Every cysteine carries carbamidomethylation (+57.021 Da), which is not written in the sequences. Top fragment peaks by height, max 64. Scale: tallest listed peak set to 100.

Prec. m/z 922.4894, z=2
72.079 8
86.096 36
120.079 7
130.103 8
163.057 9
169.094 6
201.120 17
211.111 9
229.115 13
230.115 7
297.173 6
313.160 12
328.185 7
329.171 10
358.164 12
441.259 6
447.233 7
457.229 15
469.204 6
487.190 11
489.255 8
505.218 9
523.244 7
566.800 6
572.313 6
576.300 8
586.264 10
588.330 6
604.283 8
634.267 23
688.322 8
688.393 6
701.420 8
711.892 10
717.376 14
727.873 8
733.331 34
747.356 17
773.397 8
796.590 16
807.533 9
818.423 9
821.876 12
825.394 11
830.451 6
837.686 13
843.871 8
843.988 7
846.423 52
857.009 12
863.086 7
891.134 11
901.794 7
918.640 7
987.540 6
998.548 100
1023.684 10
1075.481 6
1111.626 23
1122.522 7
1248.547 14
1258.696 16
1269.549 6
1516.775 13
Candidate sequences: {"VEVEEFLPAEAAIDAIK": "confident"}
Mods: none
Elemental formula: C84H134N18O28
Calculated mass: 1842.9615 Da
Bond coverage: 8 of 16
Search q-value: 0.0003
Identified fragments:
701.420 y7
830.451 y8 +E
998.548 y10 +PA
1111.626 y11 +L
1258.696 y12 +F
1516.775 y14 +EE
229.115 b2 +VE
328.185 b3 +V
457.229 b4 +E
586.264 b5 +E
733.331 b6 +F
846.423 b7 +L
211.111 b2-H2O
201.120 a2
818.423 a7
72.079 immonium V
86.096 immonium L/I
120.079 immonium F

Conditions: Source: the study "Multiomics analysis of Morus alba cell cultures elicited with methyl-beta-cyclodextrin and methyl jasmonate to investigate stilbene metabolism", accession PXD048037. Taxonomy: Morus alba. Sample conditions: material: suspension culture cells; extract: total protein, phenol extraction, tryptic digest. Enzyme: trypsin. The fragmentation method was CID, and the measurements were made on 6550 iFunnel Q-TOF LC/MS.